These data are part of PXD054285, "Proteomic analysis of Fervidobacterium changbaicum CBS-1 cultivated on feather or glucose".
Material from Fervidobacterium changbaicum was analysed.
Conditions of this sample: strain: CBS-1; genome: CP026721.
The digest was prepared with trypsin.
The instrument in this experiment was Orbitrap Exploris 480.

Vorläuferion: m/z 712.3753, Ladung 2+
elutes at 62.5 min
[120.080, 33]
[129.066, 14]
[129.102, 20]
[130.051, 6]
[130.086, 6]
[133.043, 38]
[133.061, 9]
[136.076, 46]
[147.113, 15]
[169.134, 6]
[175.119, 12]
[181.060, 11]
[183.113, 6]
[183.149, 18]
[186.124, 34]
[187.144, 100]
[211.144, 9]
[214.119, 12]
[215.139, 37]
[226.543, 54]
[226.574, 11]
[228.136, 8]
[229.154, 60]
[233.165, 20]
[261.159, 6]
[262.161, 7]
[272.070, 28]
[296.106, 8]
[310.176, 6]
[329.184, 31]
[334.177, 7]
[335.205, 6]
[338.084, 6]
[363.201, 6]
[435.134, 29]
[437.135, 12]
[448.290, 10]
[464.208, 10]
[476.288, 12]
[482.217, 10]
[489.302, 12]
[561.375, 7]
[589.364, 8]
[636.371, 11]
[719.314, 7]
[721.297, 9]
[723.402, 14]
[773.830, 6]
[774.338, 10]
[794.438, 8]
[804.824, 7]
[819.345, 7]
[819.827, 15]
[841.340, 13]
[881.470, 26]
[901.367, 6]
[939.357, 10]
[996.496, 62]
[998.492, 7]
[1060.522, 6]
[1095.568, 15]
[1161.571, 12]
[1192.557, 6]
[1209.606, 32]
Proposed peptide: TLNVDSASFTQIK (99%)
Chemical formula: C62H102N16O22
Protein: L-erythro-3,5-diaminohexanoate dehydrogenase (CBS1_00035, A0ABX5QPB2)
Position in protein: 45-57
Measured neutral mass: 1422.736 Da
Residues the ladder does not order: T1-L2, T10-I12
Labelled peaks: 187.144 is a2, 996.496 is y9, 215.139 is b2, 120.080 is immonium F, 1209.606 is y11, 329.184 is b3, 881.470 is y8, 129.102 is y1-18, 1095.568 is y10, 147.113 is y1, 723.402 is y6, 489.302 is y4, 636.371 is y5, 794.438 is y7, 130.086 is y1-17